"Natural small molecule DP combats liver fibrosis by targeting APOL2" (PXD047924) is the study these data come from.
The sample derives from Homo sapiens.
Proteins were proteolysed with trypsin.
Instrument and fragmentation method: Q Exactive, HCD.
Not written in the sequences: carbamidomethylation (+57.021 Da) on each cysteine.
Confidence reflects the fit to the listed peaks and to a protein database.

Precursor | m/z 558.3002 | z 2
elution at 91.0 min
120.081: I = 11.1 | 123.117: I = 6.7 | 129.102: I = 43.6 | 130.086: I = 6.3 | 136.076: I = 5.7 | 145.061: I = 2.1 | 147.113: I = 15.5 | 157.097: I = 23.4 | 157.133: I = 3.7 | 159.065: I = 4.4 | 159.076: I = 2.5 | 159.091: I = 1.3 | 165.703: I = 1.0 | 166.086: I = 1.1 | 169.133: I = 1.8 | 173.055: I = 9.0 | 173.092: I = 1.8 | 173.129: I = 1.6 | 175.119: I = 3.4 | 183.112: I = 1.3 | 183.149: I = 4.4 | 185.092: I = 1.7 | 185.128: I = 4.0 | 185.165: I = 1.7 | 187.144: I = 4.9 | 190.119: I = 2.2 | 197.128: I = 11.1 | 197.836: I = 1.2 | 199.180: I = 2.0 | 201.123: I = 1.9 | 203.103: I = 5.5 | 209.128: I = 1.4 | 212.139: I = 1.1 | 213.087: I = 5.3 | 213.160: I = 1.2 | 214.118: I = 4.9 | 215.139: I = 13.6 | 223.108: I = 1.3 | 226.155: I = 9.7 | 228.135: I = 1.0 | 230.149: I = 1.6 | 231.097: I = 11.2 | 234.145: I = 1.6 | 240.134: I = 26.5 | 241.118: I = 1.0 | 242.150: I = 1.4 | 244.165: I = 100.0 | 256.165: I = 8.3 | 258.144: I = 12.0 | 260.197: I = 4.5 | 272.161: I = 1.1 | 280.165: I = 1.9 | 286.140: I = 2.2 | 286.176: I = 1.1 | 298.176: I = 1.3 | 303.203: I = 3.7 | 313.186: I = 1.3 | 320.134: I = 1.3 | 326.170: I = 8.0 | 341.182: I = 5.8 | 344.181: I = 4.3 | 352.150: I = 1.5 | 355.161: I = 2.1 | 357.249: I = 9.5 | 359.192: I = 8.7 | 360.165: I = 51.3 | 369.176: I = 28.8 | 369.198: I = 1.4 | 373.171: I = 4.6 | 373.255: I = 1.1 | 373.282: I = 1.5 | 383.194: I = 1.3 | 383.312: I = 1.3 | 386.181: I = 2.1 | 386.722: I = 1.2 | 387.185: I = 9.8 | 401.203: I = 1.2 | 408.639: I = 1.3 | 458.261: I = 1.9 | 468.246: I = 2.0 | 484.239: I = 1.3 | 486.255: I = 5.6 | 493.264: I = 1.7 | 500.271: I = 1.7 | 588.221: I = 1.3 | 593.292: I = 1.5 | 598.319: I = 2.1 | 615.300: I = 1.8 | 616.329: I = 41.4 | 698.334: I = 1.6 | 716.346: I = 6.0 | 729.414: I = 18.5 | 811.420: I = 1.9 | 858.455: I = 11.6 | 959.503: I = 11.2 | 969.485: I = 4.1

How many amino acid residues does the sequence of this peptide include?
The peptide has 10 residues.

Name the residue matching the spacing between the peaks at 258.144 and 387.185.
The difference is 129.041, which corresponds to glutamate (E), residue mass 129.043.

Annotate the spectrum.
244.165 y2 | 129.102 a1 | 616.329 y6 | 369.176 b3-H2O | 240.134 b2-H2O | 157.097 b1 | 729.414 y7 | 147.113 y1 | 258.144 b2 | 858.455 y8 | 959.503 y9 | 231.097 internal-TE | 387.185 b3 | 226.155 y2-H2O | 359.192 y3 | 326.170 internal-TEL-H2O | 130.086 y1-NH3 | 341.182 y3-H2O | 203.103 internal-TE-CO | 213.087 internal-DP | 373.171 internal-GTVD | 344.181 internal-TEL | 969.485 b9 | 159.076 internal-GT | 598.319 y6-H2O | 201.123 internal-TV | 458.261 y4 | 500.271 b4 | 185.092 internal-DP-CO | 230.149 a2 | 173.129 internal-TV-CO | 183.112 internal-TV-H2O | 401.203 internal-TELG | 272.161 internal-LGT

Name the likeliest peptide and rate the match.
[Carbamyl]-LTELGTVDPK (high)

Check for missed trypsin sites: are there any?
There are none.

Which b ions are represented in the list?
b1, b2, b3, b4 and b9.

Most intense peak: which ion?
The peak at m/z 244.165 is the ion y2, which here means the last 2 residues (PK), charge 1+.